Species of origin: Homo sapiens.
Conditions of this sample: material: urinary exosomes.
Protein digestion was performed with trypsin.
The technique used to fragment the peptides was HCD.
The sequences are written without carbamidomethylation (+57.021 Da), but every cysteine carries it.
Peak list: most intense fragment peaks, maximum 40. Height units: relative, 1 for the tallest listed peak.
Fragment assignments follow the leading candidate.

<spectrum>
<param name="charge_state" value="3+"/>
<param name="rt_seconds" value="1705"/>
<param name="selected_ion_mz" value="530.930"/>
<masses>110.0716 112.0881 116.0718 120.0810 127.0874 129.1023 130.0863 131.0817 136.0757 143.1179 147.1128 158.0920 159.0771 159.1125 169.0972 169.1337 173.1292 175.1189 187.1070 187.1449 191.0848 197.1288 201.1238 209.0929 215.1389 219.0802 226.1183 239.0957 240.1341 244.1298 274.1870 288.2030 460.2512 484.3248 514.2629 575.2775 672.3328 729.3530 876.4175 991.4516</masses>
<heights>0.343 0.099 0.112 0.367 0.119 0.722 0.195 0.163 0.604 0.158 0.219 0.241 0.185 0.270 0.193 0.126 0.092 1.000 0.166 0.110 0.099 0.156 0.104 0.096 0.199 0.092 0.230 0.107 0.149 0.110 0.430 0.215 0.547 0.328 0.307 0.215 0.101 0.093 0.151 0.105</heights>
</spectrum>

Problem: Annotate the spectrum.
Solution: imm(R-NH3) (112.0881) | imm(F) (120.0810) | internal SA-CO (131.0817) | y1-NH3 (158.0920) | internal SA (159.0771) | a2 (159.1125) | b2-H2O (169.0972) | y1 (175.1189) | b2 (187.1070) | b3-H2O (240.1341) | internal DK (244.1298) | y2 (274.1870) | y4 (460.2512) | y5 (575.2775) | y6 (672.3328) | y7 (729.3530) | y8 (876.4175) | y9 (991.4516)

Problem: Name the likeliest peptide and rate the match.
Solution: {"VSAVDKDFGPN(deam)GEVR": 0.99}

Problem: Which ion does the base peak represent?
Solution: m/z 175.1189 is labelled y1, which refers to the last residue (R), charge 1+.